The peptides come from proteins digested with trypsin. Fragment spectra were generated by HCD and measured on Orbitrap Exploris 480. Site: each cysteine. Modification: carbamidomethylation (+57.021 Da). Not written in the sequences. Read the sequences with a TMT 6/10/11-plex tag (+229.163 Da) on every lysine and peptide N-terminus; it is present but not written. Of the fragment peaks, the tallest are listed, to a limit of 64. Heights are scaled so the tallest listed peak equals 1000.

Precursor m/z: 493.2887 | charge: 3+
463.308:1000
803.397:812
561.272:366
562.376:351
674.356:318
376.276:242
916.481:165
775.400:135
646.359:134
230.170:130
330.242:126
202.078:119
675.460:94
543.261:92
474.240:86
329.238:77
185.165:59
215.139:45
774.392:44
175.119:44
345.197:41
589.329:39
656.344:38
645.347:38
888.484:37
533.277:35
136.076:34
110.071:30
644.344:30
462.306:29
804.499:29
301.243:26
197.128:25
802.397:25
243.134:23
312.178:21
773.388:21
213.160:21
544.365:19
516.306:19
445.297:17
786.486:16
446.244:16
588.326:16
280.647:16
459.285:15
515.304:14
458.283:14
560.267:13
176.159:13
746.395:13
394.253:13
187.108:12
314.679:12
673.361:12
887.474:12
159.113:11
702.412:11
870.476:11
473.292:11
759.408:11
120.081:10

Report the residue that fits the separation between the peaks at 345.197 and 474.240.
Taking the difference yields 129.043, in agreement with glutamate (E), residue mass 129.043.

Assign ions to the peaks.
463.31 (y2) | 803.40 (b5) | 561.27 (b3) | 562.38 (y3) | 674.36 (b4) | 376.28 (y1) | 916.48 (b6) | 775.40 (a5) | 646.36 (a4) | 230.17 (tag ion) | 675.46 (y4) | 543.26 (b3-H2O) | 474.24 (b2) | 185.17 (int. LV-CO) | 215.14 (int. IE-CO) | 345.20 (b1) | 656.34 (b4-H2O) | 888.48 (a6) | 533.28 (a3) | 804.50 (y5) | 243.13 (int. IE) | 213.16 (int. LV) | 544.37 (y3-H2O) | 445.30 (y2-H2O) | 786.49 (y5-H2O) | 446.24 (a2) | 187.11 (int. VS) | 159.11 (int. VS-CO)

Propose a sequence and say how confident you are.
1. DESIELVSK (prob. 99%)

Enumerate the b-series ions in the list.
b1, b2, b3, b4, b5 and b6.

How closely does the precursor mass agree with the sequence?
Theory gives m/z 493.2886; the error is then +0.1 ppm.

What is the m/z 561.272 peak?
The signal at m/z 561.272 corresponds to b3, namely the first 3 residues (DES), charge 1+.